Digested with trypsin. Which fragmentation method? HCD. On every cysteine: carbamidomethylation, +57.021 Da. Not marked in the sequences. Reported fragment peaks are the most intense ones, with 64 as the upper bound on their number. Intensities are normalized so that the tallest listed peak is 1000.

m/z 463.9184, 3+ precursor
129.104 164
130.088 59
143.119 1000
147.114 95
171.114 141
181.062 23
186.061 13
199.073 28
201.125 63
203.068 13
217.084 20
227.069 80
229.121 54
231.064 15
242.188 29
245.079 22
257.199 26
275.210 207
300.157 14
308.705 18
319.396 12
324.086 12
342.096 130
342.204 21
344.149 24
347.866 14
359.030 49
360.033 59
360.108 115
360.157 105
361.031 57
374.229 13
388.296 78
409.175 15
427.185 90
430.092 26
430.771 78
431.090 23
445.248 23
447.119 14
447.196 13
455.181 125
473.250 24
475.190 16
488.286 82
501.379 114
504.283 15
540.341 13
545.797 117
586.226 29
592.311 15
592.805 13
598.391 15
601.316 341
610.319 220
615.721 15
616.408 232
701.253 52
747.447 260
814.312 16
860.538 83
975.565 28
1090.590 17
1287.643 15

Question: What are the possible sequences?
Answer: {"GIEDDLMDLIKK": "99%"}

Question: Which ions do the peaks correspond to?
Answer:
- 129.104: y(1)-H2O
- 130.088: y(1)-NH3
- 143.119: a(2)
- 147.114: y(1)
- 171.114: b(2)
- 201.125: internal DL-CO
- 203.068: internal DD-CO
- 217.084: internal ED-CO
- 227.069: internal ED-H2O
- 229.121: internal DL
- 231.064: internal DD
- 242.188: internal IK
- 245.079: internal ED
- 257.199: y(2)-H2O
- 275.210: y(2)
- 300.157: b(3)
- 308.705: y(5)^2
- 342.096: internal EDD-H2O
- 342.204: internal DLI
- 344.149: internal DDL
- 360.108: internal EDD
- 374.229: y(6)^2
- 388.296: y(3)
- 430.771: y(7)^2
- 473.250: internal LMDL
- 475.190: internal DDLM
- 488.286: y(8)^2
- 501.379: y(4)
- 545.797: y(9)^2
- 598.391: y(5)-H2O
- 601.316: y(10)-H2O^2
- 610.319: y(10)^2
- 616.408: y(5)
- 747.447: y(6)
- 860.538: y(7)
- 975.565: y(8)
- 1090.590: y(9)

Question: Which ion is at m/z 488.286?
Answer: The peak at m/z 488.286 comes from y(8)^2, that is, the last 8 residues (DLMDLIKK), charge 2+.

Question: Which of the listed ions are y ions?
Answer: y1, y2, y3, y4, y5, y6, y7, y8, y9 and y10.

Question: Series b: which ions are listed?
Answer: b2 and b3.

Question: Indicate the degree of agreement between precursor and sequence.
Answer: The calculated m/z comes out at 463.9146, for an error of +8.1 ppm.